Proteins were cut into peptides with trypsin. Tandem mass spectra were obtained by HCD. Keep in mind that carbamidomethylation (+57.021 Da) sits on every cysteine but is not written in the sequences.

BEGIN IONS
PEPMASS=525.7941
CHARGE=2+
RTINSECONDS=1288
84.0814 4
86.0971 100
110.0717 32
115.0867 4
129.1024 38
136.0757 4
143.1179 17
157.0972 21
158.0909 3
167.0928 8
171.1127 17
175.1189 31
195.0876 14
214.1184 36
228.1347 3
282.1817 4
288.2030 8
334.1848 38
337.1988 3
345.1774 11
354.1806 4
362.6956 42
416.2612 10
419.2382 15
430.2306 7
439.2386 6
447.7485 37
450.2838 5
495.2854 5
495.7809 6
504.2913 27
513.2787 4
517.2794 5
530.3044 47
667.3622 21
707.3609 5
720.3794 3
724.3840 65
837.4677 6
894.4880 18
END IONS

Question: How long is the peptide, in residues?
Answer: It has 9 residues.

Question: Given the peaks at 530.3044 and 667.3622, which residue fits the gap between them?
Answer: Observed difference: 137.0578. Matching residue: histidine (H). Residue mass: 137.0589.

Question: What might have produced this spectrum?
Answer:
* [Carbamyl]-LGLGHNQIR 99%

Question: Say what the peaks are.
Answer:
86.0971 → imm. L/I
110.0717 → imm. H
129.1024 → a1
143.1179 → GL-CO internal
157.0972 → b1
158.0909 → y1-NH3
167.0928 → GH-CO internal
171.1127 → GL internal
175.1189 → y1
195.0876 → GH internal
214.1184 → b2
228.1347 → GLG internal
288.2030 → y2
334.1848 → y5++
354.1806 → y6-NH3++
362.6956 → y6++
416.2612 → y3
419.2382 → y7++
439.2386 → y8-NH3++
447.7485 → y8++
513.2787 → y4-NH3
517.2794 → p-NH3++
530.3044 → y4
667.3622 → y5
707.3609 → y6-NH3
724.3840 → y6
837.4677 → y7
894.4880 → y8

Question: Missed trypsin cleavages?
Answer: Missed cleavages: none.